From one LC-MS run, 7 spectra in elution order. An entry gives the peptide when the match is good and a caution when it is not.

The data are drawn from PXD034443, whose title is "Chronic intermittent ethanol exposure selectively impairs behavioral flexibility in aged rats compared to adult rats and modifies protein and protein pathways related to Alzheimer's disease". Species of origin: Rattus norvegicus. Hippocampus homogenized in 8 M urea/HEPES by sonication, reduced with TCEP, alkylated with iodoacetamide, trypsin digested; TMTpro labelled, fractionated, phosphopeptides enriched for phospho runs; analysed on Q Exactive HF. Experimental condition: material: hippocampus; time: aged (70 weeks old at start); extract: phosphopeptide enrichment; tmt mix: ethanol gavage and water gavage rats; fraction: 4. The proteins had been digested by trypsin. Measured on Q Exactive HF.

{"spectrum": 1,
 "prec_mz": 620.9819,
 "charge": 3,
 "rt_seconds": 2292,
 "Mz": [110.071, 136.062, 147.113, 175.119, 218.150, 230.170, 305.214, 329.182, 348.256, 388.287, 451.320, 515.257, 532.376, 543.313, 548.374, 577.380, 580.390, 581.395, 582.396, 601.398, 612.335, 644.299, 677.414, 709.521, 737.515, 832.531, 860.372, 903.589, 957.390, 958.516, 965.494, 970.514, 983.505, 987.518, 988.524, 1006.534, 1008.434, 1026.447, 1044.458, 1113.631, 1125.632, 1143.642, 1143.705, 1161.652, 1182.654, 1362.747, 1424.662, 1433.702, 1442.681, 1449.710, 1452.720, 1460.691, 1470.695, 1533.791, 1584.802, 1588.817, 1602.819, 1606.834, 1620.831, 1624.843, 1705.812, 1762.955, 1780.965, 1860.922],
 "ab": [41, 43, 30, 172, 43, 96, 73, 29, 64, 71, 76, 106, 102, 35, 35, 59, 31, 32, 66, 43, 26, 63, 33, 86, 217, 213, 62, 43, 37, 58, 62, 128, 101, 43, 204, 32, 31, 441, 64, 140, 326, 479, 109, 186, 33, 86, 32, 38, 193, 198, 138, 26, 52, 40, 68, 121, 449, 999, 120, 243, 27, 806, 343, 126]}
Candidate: [TMTpro]-K[TMTpro]PS[Phospho]SEEGGPER
ID confidence: very strong
Monoisotopic mass: 1859.9276 Da
Cleavages seen: 5 of 10
Taxon: Rattus norvegicus
Precursor neutral mass: 1859.924 Da
Stretches of unproven order: P2-S3, S4-E5, G7-E10
Matched peaks: 1026.45 y10-H3PO4; 737.52 b1; 175.12 y1; 1860.92 parent; 515.26 y5; 1362.75 b8-H3PO4; 709.52 a1; 305.21 cleaved tag; 644.30 y6; 860.37 y8; 903.59 b3-H3PO4

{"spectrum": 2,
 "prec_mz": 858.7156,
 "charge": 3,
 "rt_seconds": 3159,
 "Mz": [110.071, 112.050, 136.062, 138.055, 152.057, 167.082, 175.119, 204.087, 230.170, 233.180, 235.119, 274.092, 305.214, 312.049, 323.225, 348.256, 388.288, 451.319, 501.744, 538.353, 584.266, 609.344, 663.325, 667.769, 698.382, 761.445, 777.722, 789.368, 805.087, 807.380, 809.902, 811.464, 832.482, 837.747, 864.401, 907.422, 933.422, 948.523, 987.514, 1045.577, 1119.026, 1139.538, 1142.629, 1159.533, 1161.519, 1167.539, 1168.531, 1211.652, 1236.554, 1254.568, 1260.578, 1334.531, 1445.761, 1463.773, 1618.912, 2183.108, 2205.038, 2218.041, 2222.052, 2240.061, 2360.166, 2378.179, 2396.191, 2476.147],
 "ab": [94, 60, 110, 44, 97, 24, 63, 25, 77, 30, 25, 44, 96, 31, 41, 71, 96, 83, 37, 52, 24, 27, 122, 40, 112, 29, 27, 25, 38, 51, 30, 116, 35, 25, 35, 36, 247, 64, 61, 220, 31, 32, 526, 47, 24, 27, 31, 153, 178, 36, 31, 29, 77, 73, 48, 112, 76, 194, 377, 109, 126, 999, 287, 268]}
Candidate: [TMTpro]-GGEDGSGS[Phospho]PHS[Phospho]PPHLC[Carbamidomethyl]SK[TMTpro]
ID confidence: very strong
Monoisotopic mass: 2573.1268 Da
Cleavages seen: 10 of 17
Precursor neutral mass: 2573.125 Da
Stretches of unproven order: G1-D4, G5-S6, S8-S11
Matched peaks: 1142.63 y7; 933.42 b8-H3PO4; 1045.58 y6; 1211.65 y8-H3PO4; 663.33 b4; 811.46 y4; 698.38 y3; 305.21 cleaved tag; 110.07 H immonium; 451.32 y1; 1445.76 y10-H3PO4; 948.52 y5; 538.35 y2; 807.38 b6; 667.77 b11-H3PO4++; 907.42 y14-H3PO4++; 864.40 b7; 1334.53 b11-H3PO4; 1167.54 b10-H3PO4; 789.37 b6-H2O; 584.27 b10-H3PO4++

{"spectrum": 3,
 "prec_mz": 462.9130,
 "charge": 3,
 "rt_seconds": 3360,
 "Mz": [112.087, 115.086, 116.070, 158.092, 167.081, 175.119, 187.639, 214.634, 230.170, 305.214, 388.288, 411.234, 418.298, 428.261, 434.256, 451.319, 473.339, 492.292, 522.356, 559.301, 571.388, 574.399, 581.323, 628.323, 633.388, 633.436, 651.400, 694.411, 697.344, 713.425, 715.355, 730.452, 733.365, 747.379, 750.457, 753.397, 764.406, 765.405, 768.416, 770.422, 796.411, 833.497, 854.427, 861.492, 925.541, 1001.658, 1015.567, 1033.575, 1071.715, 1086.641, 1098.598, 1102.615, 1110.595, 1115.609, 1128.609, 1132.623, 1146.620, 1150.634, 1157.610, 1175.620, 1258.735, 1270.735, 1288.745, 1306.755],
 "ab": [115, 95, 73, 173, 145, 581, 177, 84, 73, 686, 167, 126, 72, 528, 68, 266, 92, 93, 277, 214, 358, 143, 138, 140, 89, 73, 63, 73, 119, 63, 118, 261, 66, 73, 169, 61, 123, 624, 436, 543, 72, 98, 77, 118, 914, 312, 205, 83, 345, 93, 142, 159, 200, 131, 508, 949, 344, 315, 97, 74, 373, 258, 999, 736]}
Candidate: [TMTpro]-LRSS[Phospho]MPGVR
ID confidence: moderate
Alternatives: [TMTpro]-LRS[Phospho]SMPGVR (very weak)
The fragments leave the site open.
Taxon: Rattus norvegicus
Precursor neutral mass: 1385.717 Da
Matched peaks (first sequence): 305.21 cleaved tag; 175.12 y1; 428.26 y4; 730.45 b4-H3PO4; 559.30 y5; 1015.57 b7-H3PO4; 158.09 y1-NH3; 574.40 b2; 628.32 y6-H3PO4; 411.23 y4-NH3; 715.36 y7-H3PO4; 861.49 b5-H3PO4; 112.09 R-NH3 immonium; 214.63 y4++; 633.44 a3; 418.30 b1

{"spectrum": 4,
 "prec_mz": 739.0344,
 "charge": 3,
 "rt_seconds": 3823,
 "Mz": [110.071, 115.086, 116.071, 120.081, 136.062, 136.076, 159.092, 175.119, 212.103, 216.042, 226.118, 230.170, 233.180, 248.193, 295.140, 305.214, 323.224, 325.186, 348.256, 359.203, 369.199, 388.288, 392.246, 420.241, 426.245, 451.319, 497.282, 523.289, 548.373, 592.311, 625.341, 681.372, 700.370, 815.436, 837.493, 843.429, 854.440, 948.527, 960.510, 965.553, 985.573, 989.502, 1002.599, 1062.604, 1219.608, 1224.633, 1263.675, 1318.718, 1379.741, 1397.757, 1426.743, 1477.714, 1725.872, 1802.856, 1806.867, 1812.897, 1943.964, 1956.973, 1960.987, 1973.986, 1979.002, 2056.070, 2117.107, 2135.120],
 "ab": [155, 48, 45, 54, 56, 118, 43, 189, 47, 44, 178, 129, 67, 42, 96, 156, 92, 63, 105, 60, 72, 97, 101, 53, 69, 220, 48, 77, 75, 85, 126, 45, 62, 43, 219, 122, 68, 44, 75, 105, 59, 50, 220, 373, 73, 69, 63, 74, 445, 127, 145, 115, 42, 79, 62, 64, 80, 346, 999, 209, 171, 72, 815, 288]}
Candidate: [TMTpro]-SMS[Phospho]VYC[Carbamidomethyl]TPNK[TMTpro]PSR
ID confidence: strong
Monoisotopic mass: 2214.0824 Da
Cleavages seen: 7 of 12
Precursor neutral mass: 2214.081 Da
Stretches of unproven order: S3-V4, C6-T7, P8-K10, P11-S12
Matched peaks: 1002.60 y6; 175.12 y1; 305.21 cleaved tag; 1426.74 y9; 136.08 Y immonium; 392.25 b1; 592.31 b3-H3PO4; 523.29 b2; 854.44 b5-H3PO4; 1263.68 y8; 359.20 y3; 985.57 y6-NH3; 1725.87 y12-H3PO4

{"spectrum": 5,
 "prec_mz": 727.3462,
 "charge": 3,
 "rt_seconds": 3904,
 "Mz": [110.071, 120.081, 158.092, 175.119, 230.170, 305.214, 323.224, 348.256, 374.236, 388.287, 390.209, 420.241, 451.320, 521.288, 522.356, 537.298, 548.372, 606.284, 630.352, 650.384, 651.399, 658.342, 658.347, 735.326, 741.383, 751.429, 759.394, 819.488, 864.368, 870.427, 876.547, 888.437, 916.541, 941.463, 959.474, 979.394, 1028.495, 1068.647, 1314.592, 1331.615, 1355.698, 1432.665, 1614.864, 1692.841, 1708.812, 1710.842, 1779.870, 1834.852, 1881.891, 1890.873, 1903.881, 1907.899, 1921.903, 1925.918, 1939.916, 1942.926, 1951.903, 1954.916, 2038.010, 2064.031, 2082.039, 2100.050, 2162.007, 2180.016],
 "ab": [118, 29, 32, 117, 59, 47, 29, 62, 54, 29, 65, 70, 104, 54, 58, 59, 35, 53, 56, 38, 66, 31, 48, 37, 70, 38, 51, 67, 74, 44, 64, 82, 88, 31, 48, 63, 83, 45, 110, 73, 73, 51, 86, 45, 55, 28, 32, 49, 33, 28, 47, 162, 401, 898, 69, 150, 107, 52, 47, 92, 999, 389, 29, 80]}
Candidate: [TMTpro]-S[Phospho]YLTPVRDEESESQR
ID confidence: very strong
Monoisotopic mass: 2179.0119 Da
Cleavages seen: 9 of 14
Taxon: Rattus norvegicus
Precursor neutral mass: 2179.017 Da
Stretches of unproven order: Y2-L3, P5-R7, S11-E12, S13-Q14
Matched peaks: 175.12 y1; 1314.59 y11-NH3; 2180.02 parent; 864.37 y7; 1331.62 y11; 390.21 y3; 979.39 y8; 537.30 b2-H3PO4; 1708.81 y14; 606.28 y5; 1432.67 y12; 305.21 cleaved tag; 1692.84 b12-H3PO4; 751.43 b4-H3PO4; 650.38 b3-H3PO4; 735.33 y6; 158.09 y1-NH3; 1779.87 b13-H3PO4

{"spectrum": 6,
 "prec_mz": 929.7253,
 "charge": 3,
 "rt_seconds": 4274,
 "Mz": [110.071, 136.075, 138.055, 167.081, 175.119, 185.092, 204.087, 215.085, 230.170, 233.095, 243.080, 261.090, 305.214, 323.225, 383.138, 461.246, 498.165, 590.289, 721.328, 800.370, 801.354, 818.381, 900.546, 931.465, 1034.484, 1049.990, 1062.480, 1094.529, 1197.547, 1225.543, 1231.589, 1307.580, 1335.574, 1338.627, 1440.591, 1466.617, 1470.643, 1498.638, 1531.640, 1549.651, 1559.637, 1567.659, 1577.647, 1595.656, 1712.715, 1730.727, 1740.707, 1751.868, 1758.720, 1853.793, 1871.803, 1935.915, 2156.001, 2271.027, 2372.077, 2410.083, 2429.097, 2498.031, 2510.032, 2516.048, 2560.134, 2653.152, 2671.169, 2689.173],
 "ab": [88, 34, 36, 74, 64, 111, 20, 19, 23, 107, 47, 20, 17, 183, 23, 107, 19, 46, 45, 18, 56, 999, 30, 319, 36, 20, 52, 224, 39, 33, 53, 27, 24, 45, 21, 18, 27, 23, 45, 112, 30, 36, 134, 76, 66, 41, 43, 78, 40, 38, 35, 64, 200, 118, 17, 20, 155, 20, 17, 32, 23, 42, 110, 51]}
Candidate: [TMTpro]-EMGTDGYS[Phospho]DSEHYLPMEGQTR
ID confidence: very weak
Alternatives: [TMTpro]-EMGTDGYSDS[Phospho]EHYLPMEGQTR (very weak); [TMTpro]-EMGT[Phospho]DGYSDSEHYLPMEGQTR (very weak)
The fragments leave the site open.
Precursor neutral mass: 2786.154 Da
Matched peaks (first sequence): 818.38 y7; 931.47 y8; 1094.53 y9; 461.25 y4; 233.10 ME-CO internal; 110.07 H immonium; 1595.66 b12-H3PO4; 175.12 y1; 801.35 y7-NH3; 1231.59 y10; 243.08 ME-H2O internal; 590.29 y5; 721.33 y6; 1758.72 b13-H3PO4; 1871.80 b14-H3PO4; 136.08 Y immonium; 261.09 ME internal; 800.37 y7-H2O; 305.21 cleaved tag

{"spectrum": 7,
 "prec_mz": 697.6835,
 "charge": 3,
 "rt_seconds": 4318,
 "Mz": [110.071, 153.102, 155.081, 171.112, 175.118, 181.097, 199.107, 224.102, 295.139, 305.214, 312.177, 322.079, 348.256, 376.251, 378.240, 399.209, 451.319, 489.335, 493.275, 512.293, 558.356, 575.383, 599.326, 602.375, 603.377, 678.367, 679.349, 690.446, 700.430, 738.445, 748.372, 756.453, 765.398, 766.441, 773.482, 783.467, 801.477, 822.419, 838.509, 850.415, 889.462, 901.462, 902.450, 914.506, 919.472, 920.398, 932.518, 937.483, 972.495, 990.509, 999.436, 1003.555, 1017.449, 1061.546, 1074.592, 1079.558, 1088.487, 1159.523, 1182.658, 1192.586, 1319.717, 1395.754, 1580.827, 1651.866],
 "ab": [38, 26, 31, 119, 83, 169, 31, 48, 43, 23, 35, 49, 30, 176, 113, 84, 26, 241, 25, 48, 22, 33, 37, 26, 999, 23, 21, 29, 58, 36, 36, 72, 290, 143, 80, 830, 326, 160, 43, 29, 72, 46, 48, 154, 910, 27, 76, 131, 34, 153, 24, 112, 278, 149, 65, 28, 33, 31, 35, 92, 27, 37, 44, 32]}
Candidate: [TMTpro]-AINPTMAAPGS[Phospho]PSLSHR
ID confidence: very strong
Monoisotopic mass: 2090.0305 Da
Cleavages seen: 14 of 16
Precursor neutral mass: 2090.029 Da
Stretches of unproven order: G10-P12
Matched peaks: 603.38 b3; 919.47 y9-H3PO4; 783.47 b5-H2O; 801.48 b5; 765.40 y7-H3PO4; 1017.45 y9; 489.34 b2; 376.25 b1; 181.10 PT-H2O internal; 822.42 y8-H3PO4; 914.51 b6-H2O; 990.51 y10-H3PO4; 1061.55 y11-H3PO4; 171.11 PT-CO internal; 1003.56 b7; 1192.59 y12-H3PO4; 399.21 y3; 175.12 y1; 773.48 a5; 932.52 b6; 1074.59 b8; 700.43 b4; 322.08 PGS[Phospho] internal; 512.29 y4; 110.07 H immonium; 599.33 y5; 312.18 y2; 575.38 a3; 1088.49 y10; 1159.52 y11; 155.08 PG internal; 199.11 PT internal; 348.26 a1; 920.40 y8; 999.44 y9-H2O; 305.21 cleaved tag; 678.37 y6-H2O; 679.35 y6-NH3